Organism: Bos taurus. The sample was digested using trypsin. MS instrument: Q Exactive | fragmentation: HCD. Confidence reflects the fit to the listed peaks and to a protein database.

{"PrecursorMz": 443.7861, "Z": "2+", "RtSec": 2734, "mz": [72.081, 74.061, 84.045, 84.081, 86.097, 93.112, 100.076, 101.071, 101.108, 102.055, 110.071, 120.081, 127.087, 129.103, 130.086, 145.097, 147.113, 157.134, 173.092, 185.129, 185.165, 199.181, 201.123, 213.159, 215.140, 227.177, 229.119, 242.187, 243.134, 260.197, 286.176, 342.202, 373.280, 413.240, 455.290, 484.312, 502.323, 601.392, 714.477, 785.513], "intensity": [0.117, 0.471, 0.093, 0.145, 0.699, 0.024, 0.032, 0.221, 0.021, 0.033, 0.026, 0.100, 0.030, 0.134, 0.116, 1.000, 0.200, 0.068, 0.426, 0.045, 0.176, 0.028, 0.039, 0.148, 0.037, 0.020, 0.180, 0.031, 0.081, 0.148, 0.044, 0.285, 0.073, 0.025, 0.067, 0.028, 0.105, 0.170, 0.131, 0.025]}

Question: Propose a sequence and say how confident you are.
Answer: ATILDIIK
How sure: high, 95%
Lower-ranked matches: none found

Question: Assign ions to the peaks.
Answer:
147.11,y1
260.20,y2
373.28,y3
601.39,y5
714.48,y6
173.09,b2
286.18,b3
129.10,y1-H2O
130.09,y1-NH3
242.19,y2-H2O
145.10,a2
199.18,int(IL-CO)
201.12,int(LD-CO)
215.14,int(TI)
227.18,int(IL)
229.12,int(LD)
342.20,int(ILD)
455.29,int(ILDI)
74.06,immonium T
84.08,immonium K-NH3
86.10,immonium L/I
101.11,immonium K